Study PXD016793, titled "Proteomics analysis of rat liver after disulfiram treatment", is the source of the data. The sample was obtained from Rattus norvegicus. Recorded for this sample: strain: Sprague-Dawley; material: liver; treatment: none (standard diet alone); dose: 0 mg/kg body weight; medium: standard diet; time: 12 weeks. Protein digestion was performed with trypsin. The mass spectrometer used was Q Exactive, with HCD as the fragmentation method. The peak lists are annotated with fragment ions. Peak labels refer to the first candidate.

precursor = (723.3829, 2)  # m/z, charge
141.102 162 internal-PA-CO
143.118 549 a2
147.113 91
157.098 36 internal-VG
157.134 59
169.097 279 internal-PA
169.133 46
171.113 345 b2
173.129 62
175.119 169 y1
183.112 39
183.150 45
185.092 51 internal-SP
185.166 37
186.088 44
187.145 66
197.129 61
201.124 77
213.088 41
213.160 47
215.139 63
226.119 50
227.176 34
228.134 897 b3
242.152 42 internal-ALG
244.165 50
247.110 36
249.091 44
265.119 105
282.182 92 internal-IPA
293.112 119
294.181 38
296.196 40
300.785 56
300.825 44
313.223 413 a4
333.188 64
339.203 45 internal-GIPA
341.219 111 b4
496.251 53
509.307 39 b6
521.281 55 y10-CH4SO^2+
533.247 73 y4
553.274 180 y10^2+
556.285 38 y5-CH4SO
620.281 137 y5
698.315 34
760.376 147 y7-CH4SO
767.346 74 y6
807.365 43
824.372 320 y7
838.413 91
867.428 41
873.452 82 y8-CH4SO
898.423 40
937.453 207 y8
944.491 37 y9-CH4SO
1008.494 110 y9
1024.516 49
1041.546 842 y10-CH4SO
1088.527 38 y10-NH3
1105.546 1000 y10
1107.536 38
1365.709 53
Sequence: AVGIPALGFSPM[+15.9949]NR (0.99)
Mods: oxidation on M12
Formula: C64H104N18O18S
Calculated monoisotopic mass: 1444.7497 Da
Matched intensity: 78%
Bonds covered: 10 of 13
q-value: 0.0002
Observed mass: 1444.751 Da
Order taken from the database: A1-V2, P11-N13